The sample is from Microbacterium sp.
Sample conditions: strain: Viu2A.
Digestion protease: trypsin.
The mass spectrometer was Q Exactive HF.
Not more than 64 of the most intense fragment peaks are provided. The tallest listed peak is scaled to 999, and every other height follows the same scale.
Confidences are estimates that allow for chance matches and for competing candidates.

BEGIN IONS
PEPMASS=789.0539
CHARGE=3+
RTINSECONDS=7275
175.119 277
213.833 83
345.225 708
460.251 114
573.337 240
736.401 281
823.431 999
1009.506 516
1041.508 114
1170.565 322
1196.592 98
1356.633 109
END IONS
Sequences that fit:
* GATAGTKPDIEEWWSYLDGLR: 90%
Formula: C107H157N27O34 | Calculated monoisotopic mass: 2364.1386 Da | Error: +0.5 ppm | Bond coverage: 8 of 20 | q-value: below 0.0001 | Neutral mass: 2364.140 Da | Order taken from the database: G1-E12, G19-L20
Ion assignments:
175.119: y1
345.225: y3
460.251: y4
573.337: y5
736.401: y6
823.431: y7
1009.506: y8
1170.565: b12
1356.633: b13